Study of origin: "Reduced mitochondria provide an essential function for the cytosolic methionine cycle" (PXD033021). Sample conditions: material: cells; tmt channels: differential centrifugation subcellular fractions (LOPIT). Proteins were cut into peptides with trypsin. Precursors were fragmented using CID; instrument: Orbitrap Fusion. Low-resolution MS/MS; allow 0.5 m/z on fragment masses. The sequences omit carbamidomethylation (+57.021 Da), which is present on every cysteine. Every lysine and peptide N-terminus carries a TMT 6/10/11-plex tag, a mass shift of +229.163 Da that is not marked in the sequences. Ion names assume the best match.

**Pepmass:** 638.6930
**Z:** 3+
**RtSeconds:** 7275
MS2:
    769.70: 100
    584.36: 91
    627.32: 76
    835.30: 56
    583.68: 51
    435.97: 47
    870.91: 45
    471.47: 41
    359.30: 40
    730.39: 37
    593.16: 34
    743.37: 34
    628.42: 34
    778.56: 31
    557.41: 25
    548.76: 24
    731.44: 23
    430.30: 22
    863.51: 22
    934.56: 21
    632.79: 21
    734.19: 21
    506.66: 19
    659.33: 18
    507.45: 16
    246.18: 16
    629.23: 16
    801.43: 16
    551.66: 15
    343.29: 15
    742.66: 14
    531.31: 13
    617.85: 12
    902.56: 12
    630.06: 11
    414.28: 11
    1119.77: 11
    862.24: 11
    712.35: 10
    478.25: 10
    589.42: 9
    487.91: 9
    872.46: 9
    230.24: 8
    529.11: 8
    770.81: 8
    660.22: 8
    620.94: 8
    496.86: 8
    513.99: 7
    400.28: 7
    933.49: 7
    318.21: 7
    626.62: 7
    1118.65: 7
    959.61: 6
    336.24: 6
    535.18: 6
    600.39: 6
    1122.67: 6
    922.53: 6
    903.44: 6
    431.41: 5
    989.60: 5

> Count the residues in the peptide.
Its length is 18 residues.

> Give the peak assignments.
y2+ 246.18, y3+ 359.30, y4+ 430.30, y5+ 531.31, y6+ 659.33, y7+ 730.39, y8+ 801.43, y9+ 902.56, b4+ 600.39, b7++ 435.97, b8++ 471.47, b9++ 506.66, b10++ 557.41, b11++ 593.16, b14++ 743.37, b15++ 778.56, b16++ 835.30, b17++ 870.91, y7-H2O+ 712.35, y10-H2O++ 478.25, y11-H2O++ 513.99, b14-H2O++ 734.19, b15-H2O++ 769.70, prec-H2O+++ 632.79, y4+ iso1 431.41, y6+ iso1 660.22, y7+ iso1 731.44, y9+ iso1 903.44

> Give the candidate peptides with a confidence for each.
DLAAAQAAATAAQTALAR (prob. 99%)

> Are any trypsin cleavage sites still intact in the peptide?
Count: 0.

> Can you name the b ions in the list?
b4, b7, b8, b9, b10, b11, b14, b15, b16 and b17.

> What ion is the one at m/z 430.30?
Ion: y4+. m/z: 430.30. Corresponds to the last 4 residues (ALAR), charge 1+.